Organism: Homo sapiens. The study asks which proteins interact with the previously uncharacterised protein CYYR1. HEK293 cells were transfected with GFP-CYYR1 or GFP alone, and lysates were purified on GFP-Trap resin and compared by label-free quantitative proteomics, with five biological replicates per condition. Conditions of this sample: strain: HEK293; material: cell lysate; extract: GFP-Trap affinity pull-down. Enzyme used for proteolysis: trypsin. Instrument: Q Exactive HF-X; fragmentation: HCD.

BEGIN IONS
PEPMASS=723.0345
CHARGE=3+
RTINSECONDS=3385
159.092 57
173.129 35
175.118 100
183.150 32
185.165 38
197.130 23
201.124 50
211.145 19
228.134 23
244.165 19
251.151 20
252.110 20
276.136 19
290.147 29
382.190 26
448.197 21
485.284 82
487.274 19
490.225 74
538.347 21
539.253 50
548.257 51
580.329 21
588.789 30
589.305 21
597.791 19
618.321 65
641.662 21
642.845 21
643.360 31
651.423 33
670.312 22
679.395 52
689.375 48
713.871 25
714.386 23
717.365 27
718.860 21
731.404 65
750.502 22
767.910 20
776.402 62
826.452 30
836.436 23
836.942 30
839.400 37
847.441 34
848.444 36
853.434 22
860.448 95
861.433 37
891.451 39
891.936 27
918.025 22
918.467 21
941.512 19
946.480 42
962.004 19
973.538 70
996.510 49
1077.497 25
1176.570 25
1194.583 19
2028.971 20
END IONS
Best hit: MLHNHFDLSVIELKAEDR
Conf.: 0.99
PTMs: none
Error: -3.5 ppm
Matched intensity: 50%
Bond coverage: 14 of 17
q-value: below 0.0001
Order not shown by the fragments: M1-L2, F6-D7, A15-E16
Fragment matches: 173.129 (internal LS-CO), 175.118 (y1), 201.124 (internal LS), 251.151 (internal LH), 252.110 (internal HN), 290.147 (y2), 382.190 (b3), 448.197 (b7++), 487.274 (y8++), 490.225 (y4), 539.253 (b9-H2O++), 548.257 (b9++), 580.329 (y10++), 588.789 (b10-H2O++), 597.791 (b10++), 618.321 (y5), 641.662 (y16+++), 714.386 (y6-NH3), 717.365 (p-NH3+++), 718.860 (b12++), 731.404 (y6), 767.910 (y13++), 836.436 (y14++), 836.942 (y14++ isotope), 860.448 (y7), 962.004 (y16++), 973.538 (y8), 1077.497 (b9-H2O), 1176.570 (b10-H2O), 1194.583 (b10)